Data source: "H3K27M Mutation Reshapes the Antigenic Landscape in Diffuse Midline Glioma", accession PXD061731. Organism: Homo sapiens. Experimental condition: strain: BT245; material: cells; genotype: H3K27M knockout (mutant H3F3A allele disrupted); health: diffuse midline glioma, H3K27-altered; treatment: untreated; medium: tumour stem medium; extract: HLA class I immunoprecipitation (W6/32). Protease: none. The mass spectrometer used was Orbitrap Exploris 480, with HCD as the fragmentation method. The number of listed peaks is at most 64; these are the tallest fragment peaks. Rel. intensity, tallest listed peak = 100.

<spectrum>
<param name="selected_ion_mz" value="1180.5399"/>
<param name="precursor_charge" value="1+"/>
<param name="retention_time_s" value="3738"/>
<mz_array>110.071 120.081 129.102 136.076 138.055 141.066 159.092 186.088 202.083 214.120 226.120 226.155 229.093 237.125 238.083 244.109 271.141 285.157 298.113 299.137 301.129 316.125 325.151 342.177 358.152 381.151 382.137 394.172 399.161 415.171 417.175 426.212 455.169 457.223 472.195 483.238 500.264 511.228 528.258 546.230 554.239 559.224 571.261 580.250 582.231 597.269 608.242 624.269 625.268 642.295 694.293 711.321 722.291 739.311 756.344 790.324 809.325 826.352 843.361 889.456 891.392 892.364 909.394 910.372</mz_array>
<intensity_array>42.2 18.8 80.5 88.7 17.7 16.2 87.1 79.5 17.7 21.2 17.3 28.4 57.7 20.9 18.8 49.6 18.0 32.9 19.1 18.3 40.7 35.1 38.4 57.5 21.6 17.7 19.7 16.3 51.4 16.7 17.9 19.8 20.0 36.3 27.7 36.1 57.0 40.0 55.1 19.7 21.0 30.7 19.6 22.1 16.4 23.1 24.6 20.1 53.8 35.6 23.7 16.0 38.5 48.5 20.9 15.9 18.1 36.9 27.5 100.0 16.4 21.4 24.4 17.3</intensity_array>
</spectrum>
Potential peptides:
1) ANVGWNNSTFA | high, 99%
Monoisotopic mass: 1179.5309 Da; From protein: Macrophage migration inhibitory factor (MIF, P14174); Taxon: Homo sapiens; Residues the ladder does not order: A1-N2, S8-T9, F10-A11
Fragment ions: 120.08 = imm. F, 159.09 = imm. W, 186.09 = b(2), 237.13 = y(2), 271.14 = internal-NVG, 285.16 = b(3), 298.11 = internal-NNS-H2O, 316.13 = internal-NNS, 342.18 = b(4), 358.15 = internal-GWN, 415.17 = internal-WNN, 417.18 = internal-NNST, 457.22 = internal-NVGW, 472.20 = internal-GWNN, 500.26 = a(5), 511.23 = b(5)-NH3, 528.26 = b(5), 625.27 = b(6)-NH3, 642.30 = b(6), 739.31 = b(7)-NH3, 756.34 = b(7), 826.35 = b(8)-NH3